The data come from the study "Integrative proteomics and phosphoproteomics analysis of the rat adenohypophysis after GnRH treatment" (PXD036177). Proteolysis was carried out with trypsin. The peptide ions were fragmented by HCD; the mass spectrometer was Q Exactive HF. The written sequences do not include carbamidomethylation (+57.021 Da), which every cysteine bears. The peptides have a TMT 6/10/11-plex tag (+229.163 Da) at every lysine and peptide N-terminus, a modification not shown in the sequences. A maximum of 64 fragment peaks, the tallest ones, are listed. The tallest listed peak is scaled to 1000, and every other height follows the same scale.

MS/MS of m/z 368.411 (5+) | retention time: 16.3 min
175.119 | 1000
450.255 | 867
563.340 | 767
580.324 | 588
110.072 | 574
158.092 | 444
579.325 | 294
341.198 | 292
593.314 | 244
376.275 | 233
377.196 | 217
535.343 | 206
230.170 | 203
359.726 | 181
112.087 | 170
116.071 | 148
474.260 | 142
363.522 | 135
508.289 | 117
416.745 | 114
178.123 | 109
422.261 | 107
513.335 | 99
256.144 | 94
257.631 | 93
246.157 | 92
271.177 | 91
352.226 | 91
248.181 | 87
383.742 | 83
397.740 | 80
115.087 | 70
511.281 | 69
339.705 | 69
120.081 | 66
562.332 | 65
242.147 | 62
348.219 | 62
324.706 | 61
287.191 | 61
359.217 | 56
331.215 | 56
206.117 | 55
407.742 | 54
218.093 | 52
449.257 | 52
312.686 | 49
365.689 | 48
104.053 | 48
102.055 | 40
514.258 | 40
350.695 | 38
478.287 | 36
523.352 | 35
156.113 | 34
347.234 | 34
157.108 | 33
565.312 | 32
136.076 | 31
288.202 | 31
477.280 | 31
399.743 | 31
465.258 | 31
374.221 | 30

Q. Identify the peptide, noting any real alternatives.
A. SGHLGLPDEGNRK (99%)

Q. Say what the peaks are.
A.
mz,ion
110.07,immonium H
579.33,y8^2
341.20,b5^2
376.28,y1
230.17,tag ion
112.09,immonium R-NH3
474.26,y6^2
416.75,y5^2
256.14,b3^2
352.23,y4^2
397.74,b6^2
511.28,b3
407.74,y5-H2O^2
312.69,b4^2
102.06,immonium E
465.26,y6-H2O^2
374.22,b2

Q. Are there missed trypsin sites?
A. missed=1; after R12.

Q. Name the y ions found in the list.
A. y1, y4, y5, y6 and y8.